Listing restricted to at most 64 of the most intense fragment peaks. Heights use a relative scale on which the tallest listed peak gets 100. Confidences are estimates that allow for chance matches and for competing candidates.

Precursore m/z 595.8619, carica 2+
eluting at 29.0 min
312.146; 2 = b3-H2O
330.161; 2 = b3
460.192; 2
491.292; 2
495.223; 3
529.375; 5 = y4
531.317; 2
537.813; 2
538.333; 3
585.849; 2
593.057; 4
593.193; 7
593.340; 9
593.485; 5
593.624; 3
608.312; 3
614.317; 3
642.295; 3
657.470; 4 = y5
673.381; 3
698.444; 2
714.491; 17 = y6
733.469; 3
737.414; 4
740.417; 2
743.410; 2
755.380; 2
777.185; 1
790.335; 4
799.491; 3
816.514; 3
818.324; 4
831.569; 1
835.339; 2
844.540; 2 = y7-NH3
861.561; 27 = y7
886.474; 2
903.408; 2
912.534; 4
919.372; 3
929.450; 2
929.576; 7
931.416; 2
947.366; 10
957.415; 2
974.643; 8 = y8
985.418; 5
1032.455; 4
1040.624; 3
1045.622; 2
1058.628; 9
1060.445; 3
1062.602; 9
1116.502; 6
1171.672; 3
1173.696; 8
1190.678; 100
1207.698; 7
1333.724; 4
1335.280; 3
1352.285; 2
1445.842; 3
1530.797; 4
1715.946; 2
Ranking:
- DTIFGKIIRK (0.99)
Chemical formula: C55H95N15O14; Monoisotopic mass: 1189.7183 Da; Share of listed intensity explained: 18%; Organism: Homo sapiens; Neutral mass: 1189.709 Da; Residues whose order the peaks leave open: D1-T2, I7-K10

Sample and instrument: Sample species: Homo sapiens. Sample conditions: material: pleural effusion cells; clinical group: epithelioid malignant pleural mesothelioma; extract: HLA class I peptides (W6/32 immunoprecipitation). No protease step here; the peptides were measured undigested. Acquisition instrument: Bruker Daltonics timsTOF series.